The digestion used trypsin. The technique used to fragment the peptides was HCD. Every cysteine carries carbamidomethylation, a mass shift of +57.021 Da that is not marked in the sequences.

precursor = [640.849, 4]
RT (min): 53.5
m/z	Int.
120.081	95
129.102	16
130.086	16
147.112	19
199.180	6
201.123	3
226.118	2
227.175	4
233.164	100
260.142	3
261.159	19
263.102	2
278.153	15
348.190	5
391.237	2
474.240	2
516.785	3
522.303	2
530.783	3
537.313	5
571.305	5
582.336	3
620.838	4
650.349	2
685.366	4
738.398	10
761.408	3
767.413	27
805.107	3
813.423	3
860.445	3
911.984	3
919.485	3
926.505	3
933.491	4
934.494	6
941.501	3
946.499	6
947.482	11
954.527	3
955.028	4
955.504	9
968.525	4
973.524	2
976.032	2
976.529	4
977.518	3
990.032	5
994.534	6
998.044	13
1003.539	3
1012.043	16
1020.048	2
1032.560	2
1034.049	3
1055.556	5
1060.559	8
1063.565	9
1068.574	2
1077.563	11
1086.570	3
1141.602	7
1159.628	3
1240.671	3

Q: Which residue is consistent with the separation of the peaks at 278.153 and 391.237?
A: The match is leucine or isoleucine (L/I): gap 113.084, residue mass 113.084.

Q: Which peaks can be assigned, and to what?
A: 147.11 is y1 +K; 278.15 is y2 +M; 391.24 is y3 +L; 650.35 is y6 +GTT; 994.53 is y9 +STR; 1141.60 is y10 +F; 571.31 is y10^2; 1240.67 is y11 +V; 620.84 is y11^2; 738.40 is y19^3; 767.41 is y20^3 +S; 805.11 is y21^3 +I; 261.16 is b2 +FI; 348.19 is b3 +S; 973.52 is b8; 1060.56 is b9 +S; 530.78 is b9^2; 129.10 is y1-18; 130.09 is y1-17; 260.14 is y2-18; 976.53 is y9-18; 233.16 is a2; 1032.56 is a9; 201.12 is int(IS); 226.12 is int(PQ); 120.08 is imm. F

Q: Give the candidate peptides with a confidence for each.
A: FISPQLRMSFIVFSTRGTTLMK
Probability: 99%
Alternatives: -

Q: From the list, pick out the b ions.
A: b2, b3, b8 and b9.

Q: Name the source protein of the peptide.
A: Anthrax toxin receptor 1 (ANTXR1, Q9H6X2), residues 73 to 94.